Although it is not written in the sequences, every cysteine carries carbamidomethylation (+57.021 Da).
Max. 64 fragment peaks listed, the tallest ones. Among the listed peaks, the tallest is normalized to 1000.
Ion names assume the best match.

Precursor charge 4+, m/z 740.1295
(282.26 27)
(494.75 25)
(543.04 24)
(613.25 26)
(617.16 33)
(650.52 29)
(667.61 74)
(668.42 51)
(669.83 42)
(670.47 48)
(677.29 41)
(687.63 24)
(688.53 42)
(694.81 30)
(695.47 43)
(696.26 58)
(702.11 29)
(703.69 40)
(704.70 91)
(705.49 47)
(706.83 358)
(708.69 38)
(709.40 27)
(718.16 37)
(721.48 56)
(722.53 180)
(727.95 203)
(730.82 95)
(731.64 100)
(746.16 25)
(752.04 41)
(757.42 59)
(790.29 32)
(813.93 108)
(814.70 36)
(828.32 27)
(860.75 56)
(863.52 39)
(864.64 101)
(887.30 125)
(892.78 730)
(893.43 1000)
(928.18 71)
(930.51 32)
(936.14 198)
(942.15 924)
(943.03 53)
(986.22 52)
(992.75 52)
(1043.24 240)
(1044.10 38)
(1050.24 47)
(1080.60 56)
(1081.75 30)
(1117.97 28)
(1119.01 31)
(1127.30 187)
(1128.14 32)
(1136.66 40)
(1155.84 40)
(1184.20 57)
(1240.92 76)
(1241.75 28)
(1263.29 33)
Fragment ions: y13^2 = 757.42, y14^2 = 813.93, y15^2 = 863.52, y16^2 = 928.18, y18^2 = 1043.24, y21^2 = 1184.20, y24^3 = 892.78, y25^3 = 942.15, b2 = 282.26, b18^2 = 1050.24, b23^3 = 864.64, b25^3 or y25-H2O^3 = 936.14, y20^2 or b20-H2O^2 = 1127.30
Best hit: K(+6)FPVLNPATEEVICHVEEGDK(+6)ADVDK(+6)
Assignment confidence: firm, 99%
Calculated mass: 2956.4986 Da; Precursor error: -3.3 ppm; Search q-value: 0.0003; Stretches of unproven order: P3-L5, N6-A8, T9-E10, C14-E18, G19-D23, V24-K26

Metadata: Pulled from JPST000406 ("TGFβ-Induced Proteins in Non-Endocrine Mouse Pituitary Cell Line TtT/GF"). The biological material was derived from Mus musculus. Proteolysis was carried out with trypsin. The mass spectrometer used for acquisition was LTQ Orbitrap. Fragment m/z values are accurate only to about 0.5.